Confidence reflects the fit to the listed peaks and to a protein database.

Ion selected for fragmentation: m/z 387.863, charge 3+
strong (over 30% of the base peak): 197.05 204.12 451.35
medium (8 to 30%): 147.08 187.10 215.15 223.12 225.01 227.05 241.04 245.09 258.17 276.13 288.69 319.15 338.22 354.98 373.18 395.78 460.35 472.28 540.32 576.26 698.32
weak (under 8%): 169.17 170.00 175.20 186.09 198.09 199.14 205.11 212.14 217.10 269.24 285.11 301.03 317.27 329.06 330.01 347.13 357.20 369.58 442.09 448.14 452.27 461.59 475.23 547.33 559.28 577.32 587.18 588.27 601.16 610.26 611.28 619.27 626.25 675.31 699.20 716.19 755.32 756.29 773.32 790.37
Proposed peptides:
* EIEDVTRDGK (firm)
PTMs: none; Elemental formula: C47H80N14O20; Monoisotopic mass: 1160.5673 Da; Share of listed intensity explained: 35%; Protein match: Small ribosomal subunit protein uS3 (rpsC, D6GQ66); Location: 218-227; Organism: Filifactor alocis
Ion assignments:
- 147.08: y1
- 204.12: y2
- 215.15: a2
- 225.01: b2-H2O
- 288.69: y5++
- 319.15: y3
- 338.22: y6++
- 395.78: y7++
- 451.35: y8-H2O++
- 460.35: y8++
- 475.23: y4
- 576.26: y5
- 577.32: y5 iso1
- 675.31: y6
- 790.37: y7

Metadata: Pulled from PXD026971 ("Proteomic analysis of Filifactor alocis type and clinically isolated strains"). Species: Filifactor alocis. The sample: material: cells; medium: fastidious anaerobe agar; time: 3 days; extract: tryptic digest (PreOmics iST). The peptides result from digestion with trypsin. Instrument: Orbitrap Fusion, HCD. The fragment scans are low resolution (about ±0.5 m/z).